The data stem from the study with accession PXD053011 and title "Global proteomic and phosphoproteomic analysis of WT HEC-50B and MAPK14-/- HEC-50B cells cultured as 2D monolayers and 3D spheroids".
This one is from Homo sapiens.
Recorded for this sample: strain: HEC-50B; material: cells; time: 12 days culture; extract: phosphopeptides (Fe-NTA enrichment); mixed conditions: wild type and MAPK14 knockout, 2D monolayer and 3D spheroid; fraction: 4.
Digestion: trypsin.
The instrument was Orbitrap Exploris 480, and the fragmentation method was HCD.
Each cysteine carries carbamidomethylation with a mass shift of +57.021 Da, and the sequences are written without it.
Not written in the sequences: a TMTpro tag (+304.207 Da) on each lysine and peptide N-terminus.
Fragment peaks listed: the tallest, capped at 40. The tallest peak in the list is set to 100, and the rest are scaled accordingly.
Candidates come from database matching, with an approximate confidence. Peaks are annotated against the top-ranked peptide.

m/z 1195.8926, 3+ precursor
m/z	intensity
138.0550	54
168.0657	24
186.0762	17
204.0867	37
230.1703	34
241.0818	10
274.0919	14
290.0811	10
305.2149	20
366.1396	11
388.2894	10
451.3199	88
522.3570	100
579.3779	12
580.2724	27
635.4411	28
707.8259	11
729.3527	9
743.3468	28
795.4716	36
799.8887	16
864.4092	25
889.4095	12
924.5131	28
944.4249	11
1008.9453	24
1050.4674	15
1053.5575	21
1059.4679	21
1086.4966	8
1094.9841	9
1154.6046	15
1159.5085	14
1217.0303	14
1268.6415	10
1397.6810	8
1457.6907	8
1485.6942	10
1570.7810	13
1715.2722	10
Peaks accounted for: 522.3570 -> y2; 451.3199 -> y1; 795.4716 -> y4; 635.4411 -> y3; 924.5131 -> y5; 743.3468 -> b11++; 580.2724 -> b2; 864.4092 -> b13++; 1008.9453 -> b15++; 1059.4679 -> b16++; 1053.5575 -> y6; 305.2149 -> whole tag; 799.8887 -> b12++; 1154.6046 -> y7; 1050.4674 -> b16-H2O++; 1159.5085 -> b18++; 707.8259 -> b10++; 944.4249 -> b14++; 1485.6942 -> b11; 290.0811 -> internal EC; 1268.6415 -> y8; 1094.9841 -> b17++; 1397.6810 -> y9; 1457.6907 -> a11
Proposed sequence: CDRWSGFSGGAIECETAENTEECIAK - 99%
Formula: C137[13C]14H235N37[15N]4O53S3 | Calculated mass: 3584.6467 Da | Intensity explained: 67% | Bond coverage: 17 of 25 | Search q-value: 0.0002 | Protein: Serotransferrin (TF, Q29443) | Residues: 377-402 | Taxon: Bos taurus | Precursor neutral mass: 3584.656 Da | Order not shown by the fragments: C1-D2, R3-G10